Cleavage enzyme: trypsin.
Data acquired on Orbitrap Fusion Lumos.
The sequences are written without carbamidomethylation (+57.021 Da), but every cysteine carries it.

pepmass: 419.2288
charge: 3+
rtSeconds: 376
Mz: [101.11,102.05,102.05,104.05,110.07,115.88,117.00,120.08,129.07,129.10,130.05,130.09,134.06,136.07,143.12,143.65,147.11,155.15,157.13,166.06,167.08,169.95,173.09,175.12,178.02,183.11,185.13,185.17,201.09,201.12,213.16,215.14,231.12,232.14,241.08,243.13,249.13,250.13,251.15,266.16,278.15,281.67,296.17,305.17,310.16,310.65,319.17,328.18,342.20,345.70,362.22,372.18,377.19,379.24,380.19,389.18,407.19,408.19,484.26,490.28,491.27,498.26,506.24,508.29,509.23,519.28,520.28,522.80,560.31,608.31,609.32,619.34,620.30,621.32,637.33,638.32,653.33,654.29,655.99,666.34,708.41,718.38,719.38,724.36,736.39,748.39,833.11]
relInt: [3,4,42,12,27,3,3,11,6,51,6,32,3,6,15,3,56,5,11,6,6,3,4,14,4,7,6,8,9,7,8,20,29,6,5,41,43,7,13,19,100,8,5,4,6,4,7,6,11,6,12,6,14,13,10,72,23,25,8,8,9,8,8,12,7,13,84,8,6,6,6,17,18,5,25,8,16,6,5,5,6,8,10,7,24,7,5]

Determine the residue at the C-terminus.
Lysine (K)

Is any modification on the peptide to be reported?
Modifications to report: none.

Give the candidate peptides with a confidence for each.
#1 KHLEEVLEMK: high

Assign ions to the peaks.
101.11 a1
102.05 imm E
104.05 imm M
110.07 imm H
129.10 y1-18
130.09 y1-17
147.11 y1
185.17 internal VL-28
213.16 internal VL
215.14 internal LE-28
243.13 internal LE
249.13 b2-17
251.15 internal HL
266.16 b2
278.15 y2
310.16 b5-18^2
310.65 b5-17^2
319.17 b5^2
342.20 internal EVL
362.22 b3-17
372.18 internal LEE
379.24 b3
380.19 internal HLE
389.18 y3-18
407.19 y3
490.28 b4-18
491.27 b4-17
508.29 b4
509.23 internal HLEE
520.28 y4
619.34 y5
620.30 b5-17
637.33 b5
708.41 a6
718.38 b6-18
736.39 b6
748.39 y6

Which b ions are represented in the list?
b2, b3, b4, b5 and b6.